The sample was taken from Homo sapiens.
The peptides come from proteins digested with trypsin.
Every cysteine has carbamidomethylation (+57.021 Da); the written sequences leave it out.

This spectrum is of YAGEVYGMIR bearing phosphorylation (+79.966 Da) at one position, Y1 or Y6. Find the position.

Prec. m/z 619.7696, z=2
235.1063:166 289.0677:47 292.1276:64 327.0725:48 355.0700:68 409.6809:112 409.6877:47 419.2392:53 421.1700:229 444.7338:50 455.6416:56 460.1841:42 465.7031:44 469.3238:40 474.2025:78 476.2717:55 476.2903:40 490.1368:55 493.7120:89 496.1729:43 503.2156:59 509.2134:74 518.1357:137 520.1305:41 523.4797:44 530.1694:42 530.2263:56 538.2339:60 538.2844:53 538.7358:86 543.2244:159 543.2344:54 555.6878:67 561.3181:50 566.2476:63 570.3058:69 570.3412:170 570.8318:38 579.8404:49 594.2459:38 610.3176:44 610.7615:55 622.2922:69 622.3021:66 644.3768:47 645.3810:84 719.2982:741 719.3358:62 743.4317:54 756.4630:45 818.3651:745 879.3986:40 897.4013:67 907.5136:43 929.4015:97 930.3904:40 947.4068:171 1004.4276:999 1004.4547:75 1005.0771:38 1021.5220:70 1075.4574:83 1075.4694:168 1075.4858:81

The modified site is Y6, giving YAGEVY[+79.9663]GMIR. ion(s): y5 at 719.2982, y6 at 818.3651 and y8 at 1004.4276 | fits: Y6 | does not fit: Y1.

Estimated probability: 0.99
Fragment ions:
m/z 419.2392: y3
m/z 476.2717: y4
m/z 719.2982: y5
m/z 818.3651: y6
m/z 409.6877: y6^2
m/z 947.4068: y7
m/z 474.2025: y7^2
m/z 1004.4276: y8
m/z 1075.4694: y9
m/z 538.2339: y9^2
m/z 235.1063: b2
m/z 292.1276: b3
m/z 421.1700: b4
m/z 929.4015: y7-H2O
m/z 930.3904: y7-NH3
m/z 493.7120: y8-H2O^2
m/z 610.7615: precursor-H2O^2